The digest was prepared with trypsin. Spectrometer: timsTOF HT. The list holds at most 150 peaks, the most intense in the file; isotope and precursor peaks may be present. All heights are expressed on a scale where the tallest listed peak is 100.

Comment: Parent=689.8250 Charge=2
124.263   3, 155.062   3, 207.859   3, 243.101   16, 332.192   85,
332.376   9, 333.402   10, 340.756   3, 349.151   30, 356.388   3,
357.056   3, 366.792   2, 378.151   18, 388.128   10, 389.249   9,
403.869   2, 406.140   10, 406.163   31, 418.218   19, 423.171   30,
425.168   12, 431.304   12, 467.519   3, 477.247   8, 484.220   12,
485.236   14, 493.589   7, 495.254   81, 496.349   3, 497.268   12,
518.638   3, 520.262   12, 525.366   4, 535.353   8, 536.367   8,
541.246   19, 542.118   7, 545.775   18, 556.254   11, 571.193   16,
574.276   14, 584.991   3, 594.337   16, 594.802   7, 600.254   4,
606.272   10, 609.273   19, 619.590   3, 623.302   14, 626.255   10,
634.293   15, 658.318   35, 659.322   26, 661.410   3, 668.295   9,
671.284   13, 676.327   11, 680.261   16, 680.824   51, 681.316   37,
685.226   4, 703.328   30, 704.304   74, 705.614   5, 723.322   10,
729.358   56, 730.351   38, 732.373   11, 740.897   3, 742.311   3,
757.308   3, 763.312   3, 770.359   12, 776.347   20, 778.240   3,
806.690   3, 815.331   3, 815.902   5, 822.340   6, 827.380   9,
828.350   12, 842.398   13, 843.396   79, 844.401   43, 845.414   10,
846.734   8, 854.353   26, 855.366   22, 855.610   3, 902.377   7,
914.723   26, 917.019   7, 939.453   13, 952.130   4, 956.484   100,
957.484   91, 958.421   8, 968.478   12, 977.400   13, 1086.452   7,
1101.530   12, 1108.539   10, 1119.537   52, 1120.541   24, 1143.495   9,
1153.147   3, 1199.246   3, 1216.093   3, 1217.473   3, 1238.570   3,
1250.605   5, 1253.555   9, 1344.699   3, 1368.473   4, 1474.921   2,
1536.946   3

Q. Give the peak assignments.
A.
m/z 332.192: y4
m/z 495.254: y5
m/z 658.318: y6
m/z 729.358: y7
m/z 843.396: y8
m/z 956.484: y9
m/z 1119.537: y10
m/z 1250.605: y11
m/z 423.171: b3
m/z 939.453: y9-NH3
m/z 406.140: b3-NH3
m/z 703.328: b6-H2O
m/z 704.304: b6-NH3
m/z 1086.452: b9-H2O
m/z 1143.495: b10-H2O
m/z 680.824: parent-H2O++
m/z 681.316: parent-NH3++
m/z 349.151: int(NAY)
m/z 659.322: y6 13C
m/z 844.401: y8 13C
m/z 957.484: y9 13C
m/z 1120.541: y10 13C

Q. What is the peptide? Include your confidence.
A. QMYLNAYYGGAK
Conf.: almost certain, 99%
Also possible: -

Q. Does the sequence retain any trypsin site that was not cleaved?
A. Zero missed sites.

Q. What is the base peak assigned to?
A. The ion y9 gives the peak at m/z 956.484; it corresponds to the last 9 residues (LNAYYGGAK), charge 1+.

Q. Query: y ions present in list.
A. y4, y5, y6, y7, y8, y9, y10 and y11.